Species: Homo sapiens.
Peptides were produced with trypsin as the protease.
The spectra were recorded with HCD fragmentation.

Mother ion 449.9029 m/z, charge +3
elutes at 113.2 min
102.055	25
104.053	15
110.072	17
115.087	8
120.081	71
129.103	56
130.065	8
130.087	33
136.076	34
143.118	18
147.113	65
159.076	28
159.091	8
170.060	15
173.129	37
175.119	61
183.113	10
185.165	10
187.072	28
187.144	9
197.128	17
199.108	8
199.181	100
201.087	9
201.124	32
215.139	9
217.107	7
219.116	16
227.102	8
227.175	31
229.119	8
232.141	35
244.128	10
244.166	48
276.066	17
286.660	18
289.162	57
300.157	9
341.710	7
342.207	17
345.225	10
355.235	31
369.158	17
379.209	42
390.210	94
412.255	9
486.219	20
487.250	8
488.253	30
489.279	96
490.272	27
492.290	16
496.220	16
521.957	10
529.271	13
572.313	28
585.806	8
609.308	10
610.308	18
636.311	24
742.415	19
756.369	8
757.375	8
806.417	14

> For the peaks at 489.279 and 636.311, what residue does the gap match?
Peak-to-peak difference 147.032; matches methionine (M) with oxidation, residue mass 147.035.

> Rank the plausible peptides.
LLDAEGLM(+15.99)VTGGR (almost certain, 99%)

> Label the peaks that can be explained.
102.055 → imm(E)
104.053 → imm(M)
175.119 → y1
199.181 → a2
227.175 → b2
232.141 → y2
289.162 → y3
300.157 → int LDA
342.207 → b3
390.210 → y4
489.279 → y5
572.313 → y6-CH4SO
636.311 → y6
806.417 → y8

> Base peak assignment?
Assignment for m/z 199.181: a2, i.e. the first 2 residues (LL), charge 1+, minus CO.

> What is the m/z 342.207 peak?
The signal at m/z 342.207 corresponds to b3, namely the first 3 residues (LLD), charge 1+.

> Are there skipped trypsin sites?
Missed cleavages: none.

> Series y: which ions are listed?
y1, y2, y3, y4, y5, y6 and y8.